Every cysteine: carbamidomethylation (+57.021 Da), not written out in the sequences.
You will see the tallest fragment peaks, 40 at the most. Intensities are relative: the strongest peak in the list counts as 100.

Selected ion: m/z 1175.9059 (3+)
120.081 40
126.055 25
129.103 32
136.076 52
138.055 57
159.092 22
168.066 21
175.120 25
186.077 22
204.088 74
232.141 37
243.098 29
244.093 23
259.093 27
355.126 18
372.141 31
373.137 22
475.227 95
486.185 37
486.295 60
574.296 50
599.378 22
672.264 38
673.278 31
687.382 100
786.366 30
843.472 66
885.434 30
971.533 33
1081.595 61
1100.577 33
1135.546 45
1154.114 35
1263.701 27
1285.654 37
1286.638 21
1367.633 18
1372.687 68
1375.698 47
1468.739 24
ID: no peptide assigned
Precursor neutral mass: 3524.696 Da

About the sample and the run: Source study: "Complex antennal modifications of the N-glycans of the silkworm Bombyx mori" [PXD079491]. Sampled organism(s): Bombyx mori. The sample: extract: HILIC glycopeptide enrichment, trypsin in-solution digest. Enzyme: trypsin. The instrument was Q Exactive HF, and the fragmentation method was HCD.